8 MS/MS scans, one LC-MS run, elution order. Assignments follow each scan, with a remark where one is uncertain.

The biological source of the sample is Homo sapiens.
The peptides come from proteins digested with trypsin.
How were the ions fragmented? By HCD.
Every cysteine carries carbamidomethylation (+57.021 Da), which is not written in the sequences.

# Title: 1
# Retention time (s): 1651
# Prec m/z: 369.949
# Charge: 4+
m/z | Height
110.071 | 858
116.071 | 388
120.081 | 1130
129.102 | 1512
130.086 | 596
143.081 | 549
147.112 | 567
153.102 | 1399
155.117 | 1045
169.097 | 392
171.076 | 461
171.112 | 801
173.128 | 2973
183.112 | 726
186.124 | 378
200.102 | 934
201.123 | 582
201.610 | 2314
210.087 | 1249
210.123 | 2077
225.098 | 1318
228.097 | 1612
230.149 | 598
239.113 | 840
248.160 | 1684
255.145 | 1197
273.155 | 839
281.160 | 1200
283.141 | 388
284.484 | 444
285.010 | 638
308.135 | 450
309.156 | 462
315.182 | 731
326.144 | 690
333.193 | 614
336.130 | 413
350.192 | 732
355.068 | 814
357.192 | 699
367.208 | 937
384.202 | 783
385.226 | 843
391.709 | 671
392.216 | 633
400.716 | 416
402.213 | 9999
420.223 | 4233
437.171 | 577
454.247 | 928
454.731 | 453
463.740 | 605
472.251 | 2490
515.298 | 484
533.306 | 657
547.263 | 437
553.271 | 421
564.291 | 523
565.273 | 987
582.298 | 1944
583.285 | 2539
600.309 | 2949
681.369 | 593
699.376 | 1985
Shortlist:
1) KGFSLGSTVQSHTK | 99%
Monoisotopic mass: 1475.7732 Da
Precursor neutral mass: 1475.767 Da
Fragment matches:
m/z 110.071: immonium H
m/z 116.071: y2-NH3^2
m/z 120.081: immonium F
m/z 129.102: y1-H2O
m/z 130.086: y1-NH3
m/z 147.112: y1
m/z 169.097: b2-NH3
m/z 171.112: LG internal
m/z 173.128: SL-CO internal
m/z 183.112: SL-H2O internal
m/z 186.124: b2
m/z 201.123: SL internal
m/z 201.610: b4-H2O^2
m/z 225.098: SH internal
m/z 230.149: y2-H2O
m/z 239.113: HT internal
m/z 248.160: y2
m/z 308.135: SHT-H2O internal
m/z 315.182: b3-H2O
m/z 326.144: SHT internal
m/z 333.193: b3
m/z 350.192: y6^2
m/z 367.208: y3-H2O
m/z 391.709: y7-H2O^2
m/z 400.716: y7^2
m/z 402.213: b4-H2O
m/z 420.223: b4
m/z 463.740: y9-H2O^2
m/z 472.251: y4
m/z 515.298: b5-H2O
m/z 533.306: b5
m/z 564.291: y11-NH3^2
m/z 582.298: y5-H2O
m/z 583.285: y5-NH3
m/z 600.309: y5
m/z 681.369: y6-H2O
m/z 699.376: y6

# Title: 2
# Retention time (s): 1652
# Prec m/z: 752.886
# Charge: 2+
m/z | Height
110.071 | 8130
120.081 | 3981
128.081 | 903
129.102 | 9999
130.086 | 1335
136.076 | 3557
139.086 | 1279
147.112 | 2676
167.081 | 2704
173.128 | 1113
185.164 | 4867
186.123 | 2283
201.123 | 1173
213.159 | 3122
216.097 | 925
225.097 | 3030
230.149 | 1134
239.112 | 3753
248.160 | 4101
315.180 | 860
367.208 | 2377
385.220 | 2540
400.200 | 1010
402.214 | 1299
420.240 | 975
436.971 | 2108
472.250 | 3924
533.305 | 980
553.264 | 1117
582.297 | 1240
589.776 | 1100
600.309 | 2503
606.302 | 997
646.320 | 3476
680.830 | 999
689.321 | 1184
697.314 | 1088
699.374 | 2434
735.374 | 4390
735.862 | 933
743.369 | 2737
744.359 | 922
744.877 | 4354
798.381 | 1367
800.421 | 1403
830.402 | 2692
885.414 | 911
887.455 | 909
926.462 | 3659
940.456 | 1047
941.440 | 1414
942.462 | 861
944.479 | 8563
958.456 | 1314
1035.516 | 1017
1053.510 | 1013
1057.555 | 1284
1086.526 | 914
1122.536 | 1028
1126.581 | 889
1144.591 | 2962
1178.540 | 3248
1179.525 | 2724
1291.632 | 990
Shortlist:
1) FYGPQVNNISHTK | 65%
Precursor neutral mass: 1503.757 Da
Fragment matches:
m/z 110.071: immonium H
m/z 120.081: immonium F
m/z 129.102: y1-H2O
m/z 130.086: y1-NH3
m/z 136.076: immonium Y
m/z 147.112: y1
m/z 230.149: y2-H2O
m/z 248.160: y2
m/z 367.208: y3-H2O
m/z 385.220: y3
m/z 472.250: y4
m/z 699.374: y6
m/z 744.359: parent-NH3^2

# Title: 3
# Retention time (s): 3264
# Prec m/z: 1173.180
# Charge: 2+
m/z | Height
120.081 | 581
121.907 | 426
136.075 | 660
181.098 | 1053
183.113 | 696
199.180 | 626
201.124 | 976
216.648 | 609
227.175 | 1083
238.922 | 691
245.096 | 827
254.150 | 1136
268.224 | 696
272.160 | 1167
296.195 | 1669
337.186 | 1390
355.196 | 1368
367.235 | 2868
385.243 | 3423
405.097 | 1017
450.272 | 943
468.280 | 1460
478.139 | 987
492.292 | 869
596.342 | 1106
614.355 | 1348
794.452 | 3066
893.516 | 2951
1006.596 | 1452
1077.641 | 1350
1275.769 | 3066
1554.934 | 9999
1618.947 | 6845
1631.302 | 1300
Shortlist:
1) ILSAITQPM[Oxidation]VVVAIVGLYRTGK | 90%
Monoisotopic mass: 2344.3552 Da
Precursor neutral mass: 2344.345 Da
Fragment matches:
m/z 136.075: immonium Y
m/z 183.113: LS-H2O internal
m/z 199.180: a2
m/z 201.124: LS internal
m/z 227.175: b2
m/z 245.096: PM[Oxidation] internal
m/z 254.150: LSA-H2O internal
m/z 272.160: LSA internal
m/z 296.195: b3-H2O
m/z 367.235: b4-H2O
m/z 385.243: b4
m/z 794.452: y7
m/z 893.516: y8
m/z 1006.596: y9
m/z 1077.641: y10
m/z 1275.769: y12
m/z 1554.934: y15-CH4SO
m/z 1618.947: y15

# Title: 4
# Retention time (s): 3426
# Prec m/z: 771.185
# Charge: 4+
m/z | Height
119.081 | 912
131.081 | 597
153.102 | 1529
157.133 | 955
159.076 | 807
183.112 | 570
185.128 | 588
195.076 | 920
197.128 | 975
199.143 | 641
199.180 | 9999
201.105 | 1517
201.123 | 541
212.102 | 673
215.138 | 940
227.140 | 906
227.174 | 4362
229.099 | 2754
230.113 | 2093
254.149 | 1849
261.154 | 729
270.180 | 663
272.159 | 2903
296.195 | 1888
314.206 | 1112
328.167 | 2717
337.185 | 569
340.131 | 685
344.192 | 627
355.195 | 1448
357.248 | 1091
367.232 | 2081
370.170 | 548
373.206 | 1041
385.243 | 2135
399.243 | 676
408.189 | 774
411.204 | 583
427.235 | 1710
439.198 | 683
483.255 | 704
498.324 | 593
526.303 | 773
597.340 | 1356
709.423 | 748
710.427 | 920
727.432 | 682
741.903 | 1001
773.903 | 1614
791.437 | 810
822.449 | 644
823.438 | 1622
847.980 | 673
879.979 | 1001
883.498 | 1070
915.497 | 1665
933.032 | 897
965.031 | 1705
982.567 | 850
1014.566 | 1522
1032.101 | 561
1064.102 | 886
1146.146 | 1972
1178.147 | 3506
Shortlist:
1) ILSAITQPMVVVAIVGLYRTGKSYLM[Oxidation]NK | 99%
Monoisotopic mass: 3080.7130 Da
Precursor neutral mass: 3080.711 Da
Fragment matches:
m/z 131.081: y2^2
m/z 157.133: AI-CO internal
m/z 159.076: SA internal
m/z 183.112: LS-H2O internal
m/z 185.128: AI internal
m/z 197.128: IT-H2O internal
m/z 199.143: VV internal
m/z 199.180: a2
m/z 201.105: PM-CO internal
m/z 201.123: LS internal
m/z 212.102: TQ-H2O internal
m/z 215.138: IT internal
m/z 227.174: b2
m/z 229.099: PM internal
m/z 230.113: TQ internal
m/z 254.149: LSA-H2O internal
m/z 261.154: y2
m/z 270.180: VVA internal
m/z 272.159: LSA internal
m/z 296.195: b3-H2O
m/z 314.206: b3
m/z 328.167: PMV internal
m/z 344.192: y3-CH4SO
m/z 357.248: a4
m/z 367.232: b4-H2O
m/z 373.206: SAIT internal
m/z 385.243: b4
m/z 408.189: y3
m/z 427.235: PMVV internal
m/z 498.324: b5
m/z 526.303: PMVVV internal
m/z 597.340: PMVVVA internal
m/z 709.423: b7-H2O
m/z 727.432: b7
m/z 741.903: y13-CH4SO^2
m/z 773.903: y13^2
m/z 791.437: y14-CH4SO^2
m/z 823.438: y14^2
m/z 847.980: y15-CH4SO^2
m/z 879.979: y15^2
m/z 883.498: y16-CH4SO^2
m/z 915.497: y16^2
m/z 933.032: y17-CH4SO^2
m/z 965.031: y17^2
m/z 982.567: y18-CH4SO^2
m/z 1014.566: y18^2
m/z 1032.101: y19-CH4SO^2
m/z 1064.102: y19^2
m/z 1146.146: y21-CH4SO^2
m/z 1178.147: y21^2

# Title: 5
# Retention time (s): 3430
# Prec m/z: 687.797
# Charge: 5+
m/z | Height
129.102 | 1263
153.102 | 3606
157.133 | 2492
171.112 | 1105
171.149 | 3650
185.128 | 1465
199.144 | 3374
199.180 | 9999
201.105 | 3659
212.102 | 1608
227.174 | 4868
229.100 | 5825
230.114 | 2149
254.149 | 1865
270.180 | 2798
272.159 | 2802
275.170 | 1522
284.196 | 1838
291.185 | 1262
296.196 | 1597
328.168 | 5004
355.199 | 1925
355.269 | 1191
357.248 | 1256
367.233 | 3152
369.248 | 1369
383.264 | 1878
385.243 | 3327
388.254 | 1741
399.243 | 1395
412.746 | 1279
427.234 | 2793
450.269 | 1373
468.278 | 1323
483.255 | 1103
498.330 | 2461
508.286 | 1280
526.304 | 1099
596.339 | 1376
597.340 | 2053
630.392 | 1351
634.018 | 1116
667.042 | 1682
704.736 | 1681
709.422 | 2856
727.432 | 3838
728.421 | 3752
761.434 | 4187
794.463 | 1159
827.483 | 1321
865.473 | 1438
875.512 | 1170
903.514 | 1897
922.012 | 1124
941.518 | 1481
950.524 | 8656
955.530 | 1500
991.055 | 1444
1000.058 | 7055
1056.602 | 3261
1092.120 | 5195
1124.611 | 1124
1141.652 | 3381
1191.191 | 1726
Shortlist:
1) ILSAITQPMVVVAIVGLYRTGKSYLMNKLAGK | 99%
Monoisotopic mass: 3433.9557 Da
Precursor neutral mass: 3433.949 Da
Fragment matches:
m/z 129.102: y1-H2O
m/z 157.133: AI-CO internal
m/z 171.112: VA internal
m/z 171.149: VV-CO internal
m/z 185.128: AI internal
m/z 199.144: VV internal
m/z 199.180: a2
m/z 201.105: PM-CO internal
m/z 212.102: TQ-H2O internal
m/z 227.174: b2
m/z 229.100: PM internal
m/z 230.114: TQ internal
m/z 254.149: LSA-H2O internal
m/z 270.180: VVA internal
m/z 272.159: LSA internal
m/z 275.170: y3
m/z 284.196: VAI internal
m/z 296.196: b3-H2O
m/z 328.168: PMV internal
m/z 357.248: a4
m/z 367.233: b4-H2O
m/z 369.248: VVVA internal
m/z 383.264: VVAI internal
m/z 385.243: b4
m/z 388.254: y4
m/z 427.234: PMVV internal
m/z 498.330: b5
m/z 526.304: PMVVV internal
m/z 597.340: PMVVVA internal
m/z 630.392: y6
m/z 634.018: y17^3
m/z 667.042: y18^3
m/z 704.736: y19^3
m/z 709.422: b7-H2O
m/z 727.432: b7
m/z 728.421: y20^3
m/z 761.434: y7
m/z 794.463: y22^3
m/z 827.483: y23^3
m/z 865.473: y15^2
m/z 903.514: y25^3
m/z 922.012: y16^2
m/z 941.518: y17-H2O^2
m/z 950.524: y17^2
m/z 955.530: b9
m/z 991.055: y18-H2O^2
m/z 1000.058: y18^2
m/z 1056.602: y19^2
m/z 1124.611: y10
m/z 1141.652: y21^2
m/z 1191.191: y22^2

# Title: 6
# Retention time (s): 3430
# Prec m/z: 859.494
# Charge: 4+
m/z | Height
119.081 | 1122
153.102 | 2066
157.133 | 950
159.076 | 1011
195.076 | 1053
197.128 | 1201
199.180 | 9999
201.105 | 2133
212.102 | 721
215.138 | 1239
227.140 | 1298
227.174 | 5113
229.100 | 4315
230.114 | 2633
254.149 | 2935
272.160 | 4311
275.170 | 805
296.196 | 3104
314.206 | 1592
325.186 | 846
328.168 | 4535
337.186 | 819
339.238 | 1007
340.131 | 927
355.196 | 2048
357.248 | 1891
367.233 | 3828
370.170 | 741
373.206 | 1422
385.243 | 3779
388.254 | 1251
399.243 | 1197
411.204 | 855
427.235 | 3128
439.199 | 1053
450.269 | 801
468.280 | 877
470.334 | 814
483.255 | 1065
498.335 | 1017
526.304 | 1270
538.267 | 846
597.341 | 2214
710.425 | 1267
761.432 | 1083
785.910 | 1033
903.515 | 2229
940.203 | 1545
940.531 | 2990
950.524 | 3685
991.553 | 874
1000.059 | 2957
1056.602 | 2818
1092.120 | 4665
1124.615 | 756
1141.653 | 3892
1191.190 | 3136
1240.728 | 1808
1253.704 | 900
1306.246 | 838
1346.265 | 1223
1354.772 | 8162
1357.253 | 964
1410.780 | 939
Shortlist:
1) ILSAITQPMVVVAIVGLYRTGKSYLMNKLAGK | 99%
Monoisotopic mass: 3433.9557 Da
Precursor neutral mass: 3433.947 Da
Fragment matches:
m/z 159.076: SA internal
m/z 197.128: IT-H2O internal
m/z 199.180: a2
m/z 201.105: PM-CO internal
m/z 212.102: TQ-H2O internal
m/z 215.138: IT internal
m/z 227.174: b2
m/z 229.100: PM internal
m/z 230.114: TQ internal
m/z 254.149: LSA-H2O internal
m/z 272.160: LSA internal
m/z 275.170: y3
m/z 296.196: b3-H2O
m/z 314.206: b3
m/z 328.168: PMV internal
m/z 357.248: a4
m/z 367.233: b4-H2O
m/z 373.206: SAIT internal
m/z 385.243: b4
m/z 388.254: y4
m/z 427.235: PMVV internal
m/z 526.304: PMVVV internal
m/z 597.341: PMVVVA internal
m/z 761.432: y7
m/z 903.515: y25^3
m/z 950.524: y17^2
m/z 991.553: y18-NH3^2
m/z 1000.059: y18^2
m/z 1056.602: y19^2
m/z 1124.615: y10
m/z 1141.653: y21^2
m/z 1191.190: y22^2
m/z 1240.728: y23^2
m/z 1306.246: y24^2
m/z 1346.265: y25-NH3^2
m/z 1354.772: y25^2
m/z 1410.780: y13

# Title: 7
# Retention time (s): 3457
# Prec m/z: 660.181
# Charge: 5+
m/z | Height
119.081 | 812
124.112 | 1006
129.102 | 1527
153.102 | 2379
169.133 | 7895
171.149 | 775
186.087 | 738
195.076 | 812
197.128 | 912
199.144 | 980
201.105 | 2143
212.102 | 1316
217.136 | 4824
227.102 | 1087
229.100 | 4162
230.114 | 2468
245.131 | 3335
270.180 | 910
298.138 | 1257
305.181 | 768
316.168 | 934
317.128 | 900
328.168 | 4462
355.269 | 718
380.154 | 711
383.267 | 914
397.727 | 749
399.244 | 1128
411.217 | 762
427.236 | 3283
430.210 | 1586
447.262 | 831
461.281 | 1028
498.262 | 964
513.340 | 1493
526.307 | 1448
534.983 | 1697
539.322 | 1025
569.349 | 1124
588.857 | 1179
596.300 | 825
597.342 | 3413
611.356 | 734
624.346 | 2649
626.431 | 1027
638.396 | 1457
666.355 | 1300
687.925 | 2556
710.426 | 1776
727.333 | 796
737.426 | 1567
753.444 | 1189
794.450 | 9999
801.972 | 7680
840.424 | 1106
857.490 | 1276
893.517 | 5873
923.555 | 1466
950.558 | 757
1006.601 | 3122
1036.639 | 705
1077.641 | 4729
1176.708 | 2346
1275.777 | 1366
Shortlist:
1) LMANPEALKILSAITQPMVVVAIVGLYRTGK | 99%
Monoisotopic mass: 3295.8764 Da
Precursor neutral mass: 3295.869 Da
Fragment matches:
m/z 129.102: y1-H2O
m/z 171.149: VV-CO internal
m/z 186.087: AN internal
m/z 199.144: VV internal
m/z 201.105: PM-CO internal
m/z 212.102: NP internal
m/z 217.136: a2
m/z 227.102: PE internal
m/z 229.100: PM internal
m/z 230.114: TQ internal
m/z 245.131: b2
m/z 270.180: VVA internal
m/z 298.138: PEA internal
m/z 305.181: y3
m/z 316.168: b3
m/z 317.128: MAN internal
m/z 328.168: PMV internal
m/z 355.269: LKI internal
m/z 383.267: VVAI internal
m/z 397.727: y7^2
m/z 427.236: PMVV internal
m/z 430.210: b4
m/z 447.262: y8^2
m/z 461.281: y4
m/z 526.307: PMVVV internal
m/z 534.983: y15^3
m/z 539.322: y10^2
m/z 588.857: y11^2
m/z 597.342: PMVVVA internal
m/z 611.356: y17^3
m/z 624.346: y5
m/z 638.396: y12^2
m/z 687.925: y13^2
m/z 737.426: y6
m/z 753.444: y14^2
m/z 794.450: y7
m/z 801.972: y15^2
m/z 840.424: b8
m/z 857.490: y16-NH3^2
m/z 893.517: y8
m/z 1006.601: y9
m/z 1077.641: y10
m/z 1176.708: y11
m/z 1275.777: y12

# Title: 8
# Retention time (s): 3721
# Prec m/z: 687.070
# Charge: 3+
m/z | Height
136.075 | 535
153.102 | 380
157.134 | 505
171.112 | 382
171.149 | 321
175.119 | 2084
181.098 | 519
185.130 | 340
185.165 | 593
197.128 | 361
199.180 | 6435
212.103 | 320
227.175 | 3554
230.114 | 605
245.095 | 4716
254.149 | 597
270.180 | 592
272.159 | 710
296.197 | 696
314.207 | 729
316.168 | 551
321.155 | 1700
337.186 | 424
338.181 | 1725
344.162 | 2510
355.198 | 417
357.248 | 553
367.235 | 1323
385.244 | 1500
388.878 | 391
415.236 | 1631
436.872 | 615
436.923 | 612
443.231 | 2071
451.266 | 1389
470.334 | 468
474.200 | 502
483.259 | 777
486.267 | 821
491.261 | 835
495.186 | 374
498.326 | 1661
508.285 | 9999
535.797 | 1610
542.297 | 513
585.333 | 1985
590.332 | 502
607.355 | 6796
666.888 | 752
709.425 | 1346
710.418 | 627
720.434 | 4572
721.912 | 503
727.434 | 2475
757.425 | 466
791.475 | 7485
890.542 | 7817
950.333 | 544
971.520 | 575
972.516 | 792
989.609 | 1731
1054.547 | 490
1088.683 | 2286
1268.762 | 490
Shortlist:
1) ILSAITQPM[Oxidation]VVVAIVGLYR | 99%
Monoisotopic mass: 2058.1911 Da
Precursor neutral mass: 2058.188 Da
Fragment matches:
m/z 136.075: immonium Y
m/z 157.134: AI-CO internal
m/z 171.112: VA internal
m/z 175.119: y1
m/z 185.130: AI internal
m/z 199.180: a2
m/z 212.103: TQ-H2O internal
m/z 227.175: b2
m/z 230.114: TQ internal
m/z 245.095: PM[Oxidation] internal
m/z 254.149: LSA-H2O internal
m/z 270.180: VVA internal
m/z 272.159: LSA internal
m/z 296.197: b3-H2O
m/z 314.207: b3
m/z 321.155: y2-NH3
m/z 338.181: y2
m/z 344.162: PM[Oxidation]V internal
m/z 357.248: a4
m/z 367.235: b4-H2O
m/z 385.244: b4
m/z 443.231: PM[Oxidation]VV internal
m/z 451.266: y3
m/z 470.334: a5
m/z 474.200: TQPM[Oxidation] internal
m/z 491.261: y4-NH3
m/z 498.326: b5
m/z 508.285: y4
m/z 542.297: PM[Oxidation]VVV internal
m/z 590.332: y5-NH3
m/z 607.355: y5
m/z 666.888: y12^2
m/z 709.425: b7-H2O
m/z 720.434: y6
m/z 727.434: b7
m/z 791.475: y7
m/z 890.542: y8
m/z 971.520: b9
m/z 989.609: y9
m/z 1088.683: y10
m/z 1268.762: y12-CH4SO